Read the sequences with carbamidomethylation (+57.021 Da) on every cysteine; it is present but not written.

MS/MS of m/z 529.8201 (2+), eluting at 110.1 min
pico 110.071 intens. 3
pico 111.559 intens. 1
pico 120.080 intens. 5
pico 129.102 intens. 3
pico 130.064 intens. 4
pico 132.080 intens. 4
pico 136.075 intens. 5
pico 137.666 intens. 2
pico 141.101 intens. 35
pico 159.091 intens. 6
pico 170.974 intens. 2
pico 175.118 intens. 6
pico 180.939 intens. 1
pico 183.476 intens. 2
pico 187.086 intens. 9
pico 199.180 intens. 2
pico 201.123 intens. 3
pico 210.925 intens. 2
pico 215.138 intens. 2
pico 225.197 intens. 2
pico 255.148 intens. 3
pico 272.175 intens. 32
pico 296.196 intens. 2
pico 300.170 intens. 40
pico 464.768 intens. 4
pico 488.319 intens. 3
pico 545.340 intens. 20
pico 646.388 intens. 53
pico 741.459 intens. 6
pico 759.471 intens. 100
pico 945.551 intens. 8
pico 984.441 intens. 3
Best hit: LWLTGSLLR
Confidence in the match: near certain, 99%
Close rivals: n/a
PTMs: none; Chemical formula: C50H83N13O12; Error: -2.6 ppm; Explained intensity: 76%; Backbone bonds with an ion: 6 of 8; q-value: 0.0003; Protein match: Retinoid isomerohydrolase (RPE65, Q16518); Organism: Homo sapiens; Order not fixed by the main ion series: S6-L8
Peak assignments: {"imm(W)": 159.091, "y1": 175.118, "SL internal": 201.123, "LT internal": 215.138, "a2": 272.175, "b2": 300.170, "y8-NH3^2": 464.768, "y4": 488.319, "y5": 545.340, "y6": 646.388, "y7-H2O": 741.459, "y7": 759.471, "y8": 945.551}

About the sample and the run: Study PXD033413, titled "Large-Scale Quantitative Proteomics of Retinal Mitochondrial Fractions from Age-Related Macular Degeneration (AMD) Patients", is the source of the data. The origin of the sample is Homo sapiens. Sample conditions: material: retinal pigment epithelium, organelle-enriched fraction; clinical group: early AMD (Minnesota Grading System stage 2). The protease used was trypsin. Mass spectrometer used: Orbitrap Fusion Lumos.